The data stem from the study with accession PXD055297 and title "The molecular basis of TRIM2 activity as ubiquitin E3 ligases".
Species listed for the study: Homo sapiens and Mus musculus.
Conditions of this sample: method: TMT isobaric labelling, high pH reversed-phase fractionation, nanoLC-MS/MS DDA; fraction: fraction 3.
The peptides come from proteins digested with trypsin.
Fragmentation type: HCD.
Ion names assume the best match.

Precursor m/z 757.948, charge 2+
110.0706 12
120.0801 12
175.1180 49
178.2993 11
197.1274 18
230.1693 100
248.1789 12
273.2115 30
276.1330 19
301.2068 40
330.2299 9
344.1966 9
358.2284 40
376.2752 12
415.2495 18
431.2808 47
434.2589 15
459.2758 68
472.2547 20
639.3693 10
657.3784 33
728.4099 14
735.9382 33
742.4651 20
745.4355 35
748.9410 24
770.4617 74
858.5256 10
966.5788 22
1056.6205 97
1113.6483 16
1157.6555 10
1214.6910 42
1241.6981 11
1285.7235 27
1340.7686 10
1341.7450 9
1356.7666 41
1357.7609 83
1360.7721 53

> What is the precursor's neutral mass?
1513.881 Da, where the mass equals 2 times (m/z − 1.00728).

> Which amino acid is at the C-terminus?
R = arginine.

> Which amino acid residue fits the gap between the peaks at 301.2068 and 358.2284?
For a gap of 57.0216, the match is glycine (G), with residue mass 57.0215.

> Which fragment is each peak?
120.0801 Imm-F | 175.1180 y1 | 197.1274 int(PV) | 230.1693 tag ion | 273.2115 a1 | 276.1330 int(FQ) | 301.2068 b1 | 330.2299 a2 | 344.1966 int(PVF) | 358.2284 b2 | 431.2808 a3 | 459.2758 b3 | 472.2547 int(PVFQ) | 639.3693 b5-H2O | 657.3784 b5 | 728.4099 y6-NH3 | 742.4651 a6 | 745.4355 y6 | 748.9410 parent-H2O²⁺ | 770.4617 b6 | 858.5256 y7 | 966.5788 b8 | 1056.6205 y9 | 1113.6483 b9 | 1157.6555 y10 | 1214.6910 y11 | 1241.6981 b10 | 1340.7686 b11

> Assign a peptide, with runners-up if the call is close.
{"(tmt)-AGTPTLPVFQVR": 0.99}

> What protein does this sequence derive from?
XK-related protein 7 (Xkr7, Q5GH64, Mus musculus), residues 494 to 505.

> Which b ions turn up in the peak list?
b1, b2, b3, b5, b6, b8, b9, b10 and b11.

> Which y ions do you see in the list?
y1, y6, y7, y9, y10 and y11.

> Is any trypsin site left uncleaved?
None were missed.